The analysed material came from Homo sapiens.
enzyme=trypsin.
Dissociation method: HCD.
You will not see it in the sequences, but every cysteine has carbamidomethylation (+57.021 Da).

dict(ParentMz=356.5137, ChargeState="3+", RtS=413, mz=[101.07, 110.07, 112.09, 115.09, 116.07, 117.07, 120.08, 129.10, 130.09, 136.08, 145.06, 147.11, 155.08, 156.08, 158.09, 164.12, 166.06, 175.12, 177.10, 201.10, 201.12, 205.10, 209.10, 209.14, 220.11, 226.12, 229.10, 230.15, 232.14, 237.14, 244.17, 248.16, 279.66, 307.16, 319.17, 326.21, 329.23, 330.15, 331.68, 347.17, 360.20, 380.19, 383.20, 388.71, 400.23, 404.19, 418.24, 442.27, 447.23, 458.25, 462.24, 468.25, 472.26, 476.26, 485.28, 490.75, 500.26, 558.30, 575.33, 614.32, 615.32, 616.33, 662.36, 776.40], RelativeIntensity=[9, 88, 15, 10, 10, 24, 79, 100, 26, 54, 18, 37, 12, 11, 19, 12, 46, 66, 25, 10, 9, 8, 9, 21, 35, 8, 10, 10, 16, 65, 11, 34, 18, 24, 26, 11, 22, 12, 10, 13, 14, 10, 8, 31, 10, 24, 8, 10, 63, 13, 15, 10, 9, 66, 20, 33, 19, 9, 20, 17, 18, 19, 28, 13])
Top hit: SGFNSKSGQR
Reliability: 0.99
Not ruled out: none in contention
Molecular formula: C43H70N16O16
Matched intensity: 32%
Bond coverage: 8 of 9
Protein match: Heterogeneous nuclear ribonucleoproteins C1/C2 (HNRNPC, P07910)
Peaks accounted for: 101.07: immonium Q, 112.09: immonium R-NH3, 117.07: a2+, 120.08: immonium F, 145.06: b2+, 158.09: y1-NH3+, 175.12: y1+, 279.66: y5-NH3++, 331.68: y6++, 360.20: y3+, 380.19: y7-NH3++, 388.71: y7++, 447.23: y4+, 462.24: y8++, 490.75: y9++, 558.30: y5-NH3+, 575.33: y5+, 662.36: y6+, 776.40: y7+